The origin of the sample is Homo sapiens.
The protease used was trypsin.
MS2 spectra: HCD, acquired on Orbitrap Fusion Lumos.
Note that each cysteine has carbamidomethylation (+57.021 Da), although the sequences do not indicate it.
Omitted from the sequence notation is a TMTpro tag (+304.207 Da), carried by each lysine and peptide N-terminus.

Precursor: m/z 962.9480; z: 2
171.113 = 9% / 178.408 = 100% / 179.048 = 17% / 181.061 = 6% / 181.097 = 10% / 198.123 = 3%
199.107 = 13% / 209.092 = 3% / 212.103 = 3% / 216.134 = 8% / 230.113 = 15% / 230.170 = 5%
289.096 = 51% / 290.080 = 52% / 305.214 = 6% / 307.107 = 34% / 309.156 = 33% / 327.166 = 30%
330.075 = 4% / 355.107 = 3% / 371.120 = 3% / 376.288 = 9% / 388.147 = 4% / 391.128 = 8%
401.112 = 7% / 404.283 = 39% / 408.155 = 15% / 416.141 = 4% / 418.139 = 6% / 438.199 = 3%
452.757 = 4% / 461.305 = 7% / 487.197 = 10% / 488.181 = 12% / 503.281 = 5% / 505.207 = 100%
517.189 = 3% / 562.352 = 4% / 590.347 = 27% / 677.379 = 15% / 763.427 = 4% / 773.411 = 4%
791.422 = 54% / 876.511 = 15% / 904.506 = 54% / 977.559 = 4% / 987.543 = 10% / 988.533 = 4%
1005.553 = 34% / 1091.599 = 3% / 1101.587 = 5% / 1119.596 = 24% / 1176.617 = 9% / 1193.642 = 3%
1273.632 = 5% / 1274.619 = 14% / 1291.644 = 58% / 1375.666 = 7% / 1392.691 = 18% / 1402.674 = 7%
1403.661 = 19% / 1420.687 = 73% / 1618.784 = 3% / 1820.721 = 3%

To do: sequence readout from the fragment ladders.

Precursor (2+) at m/z 962.9480: neutral mass 1923.881 Da.

For the y series, read from the C-terminus and start from water plus a proton (19.018):
y1 179.048: +160.030 = C(+57.02)
y2 307.107: +128.059 = Q
y3 408.155: +101.048 = T
y4 505.207: +97.052 = P
Mass difference, last y ion to MH+: 1419.68 = unidentified residues

b series, N-terminal end first, starting from the mass of a proton (1.007):
b1 404.283: +403.276 = V with the terminal +304.21
b2 461.305: +57.022 = G
b3 590.347: +129.042 = E
b4 677.379: +87.032 = S
b5 791.422: +114.043 = N
b6 904.506: +113.084 = L/I
b7 1005.553: +101.047 = T
b8 1119.596: +114.043 = N
b9 1176.617: +57.021 = G
b10 1291.644: +115.027 = D
b11 1420.687: +129.043 = E
b13 1618.784: +198.097 = a mass that would fit P + T
Gap between the last b ion and the whole peptide (MH+, less water): 288.09 = a mass that would fit C(+57.02) + Q

Matched peptide: VGESNLTNGDEPTQC. Calculated mass: 1923.880 Da. The masses do not tell L from I, so that choice is not read from the ladders.

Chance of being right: 99%
Fragment ions:
mz,ion
505.207,y4
1420.687,b11
1291.644,b10
904.506,b6
791.422,b5
290.080,y2-NH3
289.096,y2-H2O
404.283,b1
307.107,y2
1005.553,b7
309.156,PTQ-H2O internal
327.166,PTQ internal
590.347,b3
1119.596,b8
1403.661,b11-NH3
1392.691,a11
179.048,y1
677.379,b4
408.155,y3
230.113,TQ internal
876.511,a6
1274.619,b10-NH3
199.107,PT internal
488.181,y4-NH3
987.543,b7-H2O
487.197,y4-H2O
181.097,PT-H2O internal
171.113,PT-CO internal
1176.617,b9
376.288,a1
391.128,y3-NH3
461.305,b2
1402.674,b11-H2O
305.214,tag ion
1101.587,b8-H2O
1273.632,b10-H2O
773.411,b5-H2O
763.427,a5
562.352,a3
416.141,NGDE internal
988.533,b7-NH3
388.147,GESN internal
977.559,a7
212.103,TQ-H2O internal
1091.599,a8
1618.784,b13